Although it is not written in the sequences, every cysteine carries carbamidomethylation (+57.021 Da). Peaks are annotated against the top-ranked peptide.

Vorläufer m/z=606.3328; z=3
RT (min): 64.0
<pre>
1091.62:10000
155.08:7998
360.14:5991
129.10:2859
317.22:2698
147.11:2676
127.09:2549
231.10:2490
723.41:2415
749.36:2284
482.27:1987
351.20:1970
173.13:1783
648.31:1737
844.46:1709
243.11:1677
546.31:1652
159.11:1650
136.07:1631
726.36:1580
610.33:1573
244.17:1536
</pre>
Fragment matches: y1 = 147.11, y2 = 244.17, y4 = 482.27, y5 = 610.33, y6 = 723.41, y10 = 1091.62, y10++ = 546.31, b2 = 155.08, b7 = 726.36, y1-H2O = 129.10, a2 = 127.09, internal TE = 231.10, internal TEE = 360.14
Top candidate: GPVTEEIPASILQTHPK 90%
Modifications: none | Formula: C81H133N21O26 | Explained intensity: 73% | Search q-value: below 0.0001 | Protein's organism: Streptococcus mutans

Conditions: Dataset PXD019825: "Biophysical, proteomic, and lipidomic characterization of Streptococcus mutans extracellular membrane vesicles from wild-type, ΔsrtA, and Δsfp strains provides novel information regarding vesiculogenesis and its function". organism=Streptococcus mutans serotype C. The sample: material: cytoplasmic membrane; medium: Terleckyj defined medium; genotype: sfp deletion. Proteins were cut into peptides with trypsin. The measurements were made on Q Exactive HF.